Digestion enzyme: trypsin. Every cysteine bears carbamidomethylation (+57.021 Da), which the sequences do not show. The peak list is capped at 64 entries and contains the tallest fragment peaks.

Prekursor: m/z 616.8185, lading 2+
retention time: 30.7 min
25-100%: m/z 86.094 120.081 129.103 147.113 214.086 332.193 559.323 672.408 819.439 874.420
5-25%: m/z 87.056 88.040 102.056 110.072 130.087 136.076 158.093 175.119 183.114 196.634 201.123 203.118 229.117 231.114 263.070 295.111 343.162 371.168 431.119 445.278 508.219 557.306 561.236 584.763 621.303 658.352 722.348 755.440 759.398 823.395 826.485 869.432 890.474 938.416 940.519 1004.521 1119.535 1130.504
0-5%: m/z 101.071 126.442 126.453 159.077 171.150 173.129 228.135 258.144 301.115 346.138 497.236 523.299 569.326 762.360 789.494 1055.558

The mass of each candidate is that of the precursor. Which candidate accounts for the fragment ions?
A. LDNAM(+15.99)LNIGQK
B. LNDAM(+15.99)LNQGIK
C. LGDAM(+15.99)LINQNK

Option A. Count the b and y ions that match: 12 for A, 10 for B and 2 for C.

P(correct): 99%
Identified fragments:
y1 147.113
y3 332.193
y4 445.278
y5 559.323
y6 672.408
y7 819.439
y8 890.474
y9 1004.521
y10 1119.535
b2 229.117
b3 343.162
b5 561.236
y1-H2O 129.103
y1-NH3 130.087
y2-NH3 258.144
y7-CH4SO 755.440
y8-CH4SO 826.485
y9-CH4SO 940.519
b5-CH4SO 497.236
a2 201.123
internal LN 228.135
internal DNA 301.115
imm. L/I 86.094
imm. N 87.056
imm. D 88.040
imm. Q 101.071